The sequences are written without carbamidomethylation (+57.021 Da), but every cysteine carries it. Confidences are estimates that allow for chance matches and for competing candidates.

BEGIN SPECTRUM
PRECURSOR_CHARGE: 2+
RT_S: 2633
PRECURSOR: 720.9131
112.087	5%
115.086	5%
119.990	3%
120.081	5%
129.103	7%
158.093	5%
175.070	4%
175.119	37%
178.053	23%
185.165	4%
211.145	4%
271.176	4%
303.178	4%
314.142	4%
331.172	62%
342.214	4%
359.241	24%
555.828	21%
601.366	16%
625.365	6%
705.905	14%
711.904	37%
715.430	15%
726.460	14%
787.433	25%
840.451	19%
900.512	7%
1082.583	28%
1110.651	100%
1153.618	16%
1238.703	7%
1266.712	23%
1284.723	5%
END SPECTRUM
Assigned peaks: 112.087: imm. R-NH3 | 158.093: y1-NH3 | 175.070: b2 | 175.119: y1 | 211.145: int. PL | 271.176: y2-NH3 | 303.178: a3 | 314.142: b3-NH3 | 331.172: b3 | 342.214: y3-NH3 | 359.241: y3 | 555.828: y10^2+ | 601.366: y5 | 625.365: y11-NH3^2+ | 711.904: precursor-H2O^2+ | 787.433: y7 | 840.451: b8 | 900.512: y8 | 1082.583: b10 | 1110.651: y10 | 1153.618: b11 | 1238.703: a12 | 1266.712: b12
Interpretation: SSRPLIGEIEALR
Chance of being right: 99%
Alternative assignments: none
Modifications: none | Molecular formula: C62H109N19O20 | Theoretical neutral mass: 1439.8096 Da | Precursor error: +1.4 ppm | Taxon: Amycolatopsis mediterranei | Measured neutral mass: 1439.812 Da

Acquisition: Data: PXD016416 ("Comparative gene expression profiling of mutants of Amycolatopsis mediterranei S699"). The sample derives from Amycolatopsis mediterranei S699. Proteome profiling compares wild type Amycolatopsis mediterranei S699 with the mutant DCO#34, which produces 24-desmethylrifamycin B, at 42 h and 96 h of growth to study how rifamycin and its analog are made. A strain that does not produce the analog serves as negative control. Conditions of this sample: material: cells. Digestion protease: trypsin. The measurements were made on Q Exactive.